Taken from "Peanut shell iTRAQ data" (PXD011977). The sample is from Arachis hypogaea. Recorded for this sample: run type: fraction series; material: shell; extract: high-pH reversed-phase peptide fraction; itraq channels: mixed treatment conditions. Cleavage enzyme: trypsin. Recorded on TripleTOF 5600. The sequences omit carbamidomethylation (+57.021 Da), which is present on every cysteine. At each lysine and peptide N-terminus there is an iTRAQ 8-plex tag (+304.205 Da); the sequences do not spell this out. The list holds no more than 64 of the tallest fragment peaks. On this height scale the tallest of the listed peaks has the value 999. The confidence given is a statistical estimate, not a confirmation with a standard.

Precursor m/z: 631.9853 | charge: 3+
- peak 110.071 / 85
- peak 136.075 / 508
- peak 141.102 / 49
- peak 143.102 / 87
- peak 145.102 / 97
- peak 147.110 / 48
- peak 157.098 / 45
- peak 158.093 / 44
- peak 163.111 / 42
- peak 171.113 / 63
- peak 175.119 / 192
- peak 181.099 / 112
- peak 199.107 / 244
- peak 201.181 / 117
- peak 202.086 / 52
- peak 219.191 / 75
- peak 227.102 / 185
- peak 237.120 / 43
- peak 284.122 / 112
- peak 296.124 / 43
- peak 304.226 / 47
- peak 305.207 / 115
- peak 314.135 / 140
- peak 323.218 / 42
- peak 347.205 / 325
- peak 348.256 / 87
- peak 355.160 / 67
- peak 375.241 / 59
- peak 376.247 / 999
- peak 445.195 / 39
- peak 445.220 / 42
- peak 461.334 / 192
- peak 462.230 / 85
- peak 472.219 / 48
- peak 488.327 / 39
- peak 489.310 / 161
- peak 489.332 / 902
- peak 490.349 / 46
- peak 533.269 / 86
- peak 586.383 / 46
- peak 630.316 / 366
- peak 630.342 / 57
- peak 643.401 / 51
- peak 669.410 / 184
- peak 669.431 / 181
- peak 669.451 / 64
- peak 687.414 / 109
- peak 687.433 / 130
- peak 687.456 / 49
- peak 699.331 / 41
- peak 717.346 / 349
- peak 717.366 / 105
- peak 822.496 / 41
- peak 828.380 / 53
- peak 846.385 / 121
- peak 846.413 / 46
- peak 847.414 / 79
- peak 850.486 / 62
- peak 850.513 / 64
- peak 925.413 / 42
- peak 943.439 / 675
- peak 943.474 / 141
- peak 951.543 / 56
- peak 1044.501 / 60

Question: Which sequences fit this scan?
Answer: ALPTYTPESPADATR, confident, 99%

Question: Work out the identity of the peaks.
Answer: y(1) +R 175.119, y(3) +AT 347.205, y(4) +D 462.230, y(5) +A 533.269, y(6) +P 630.316, y(7) +S 717.346, y(8) +E 846.385, y(9) +P 943.439, y(9)++ 472.219, y(10) +T 1044.501, b(1) +A 376.247, b(2) +L 489.332, b(3) +P 586.383, b(4) +T 687.433, b(5) +Y 850.486, b(6) +T 951.543, y(1)-NH3 158.093, y(4)-NH3 445.195, y(7)-H2O 699.331, y(8)-H2O 828.380, y(9)-H2O 925.413, b(4)-H2O 669.431, a(1) 348.256, a(2) 461.334, a(5) 822.496, internal PT-CO 171.113, internal PT-H2O 181.099, internal PT 199.107, internal PE 227.102, internal PAD 284.122, internal PES-H2O 296.124, internal PES 314.135, internal PADA 355.160, immonium Y 136.075, tag ion 305.207

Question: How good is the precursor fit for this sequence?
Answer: From the calculated m/z, 632.0002, an error of -23.5 ppm follows.

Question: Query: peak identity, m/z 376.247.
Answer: Identity of m/z 376.247: b(1) - the first residue (A), charge 1+.